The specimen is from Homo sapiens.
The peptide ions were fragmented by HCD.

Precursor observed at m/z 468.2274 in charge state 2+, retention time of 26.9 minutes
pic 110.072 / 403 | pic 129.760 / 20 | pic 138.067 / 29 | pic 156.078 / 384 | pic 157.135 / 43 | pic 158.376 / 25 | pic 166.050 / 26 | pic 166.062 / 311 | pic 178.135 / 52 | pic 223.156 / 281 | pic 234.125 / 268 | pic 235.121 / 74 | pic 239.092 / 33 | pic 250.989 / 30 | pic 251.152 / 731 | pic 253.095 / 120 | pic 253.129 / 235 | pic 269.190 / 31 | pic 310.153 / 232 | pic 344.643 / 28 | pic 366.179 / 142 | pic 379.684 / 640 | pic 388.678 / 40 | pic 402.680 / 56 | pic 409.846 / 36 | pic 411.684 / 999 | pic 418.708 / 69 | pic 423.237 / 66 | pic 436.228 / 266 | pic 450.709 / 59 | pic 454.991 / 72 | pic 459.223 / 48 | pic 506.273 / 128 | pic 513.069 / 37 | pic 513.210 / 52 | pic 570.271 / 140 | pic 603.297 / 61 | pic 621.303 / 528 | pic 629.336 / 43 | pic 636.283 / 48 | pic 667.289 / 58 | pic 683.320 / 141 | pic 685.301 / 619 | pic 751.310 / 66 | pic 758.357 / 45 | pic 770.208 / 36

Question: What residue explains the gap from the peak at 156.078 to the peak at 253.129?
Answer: Spacing 97.051 -> proline (P), residue mass 97.053.

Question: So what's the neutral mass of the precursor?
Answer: (m/z − 1.00728) × 2 = 934.440 Da.

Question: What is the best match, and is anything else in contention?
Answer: LHDM(ox)LGPH (confidence 0.99)

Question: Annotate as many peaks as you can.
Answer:
- 110.07: imm H
- 138.07: y1-H2O
- 156.08: y1
- 223.16: a2
- 235.12: y2-H2O
- 251.15: b2
- 253.10: internal-HD
- 253.13: y2
- 310.15: y3
- 366.18: b3
- 379.68: y7-CH4SO 2+
- 402.68: y7-H2O 2+
- 411.68: y7 2+
- 423.24: y4
- 436.23: parent-CH4SO 2+
- 459.22: parent-H2O 2+
- 506.27: y5-CH4SO
- 513.21: b4
- 570.27: y5
- 621.30: y6-CH4SO
- 667.29: y6-H2O
- 683.32: b6
- 685.30: y6
- 758.36: y7-CH4SO

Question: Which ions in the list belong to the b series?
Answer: b2, b3, b4 and b6.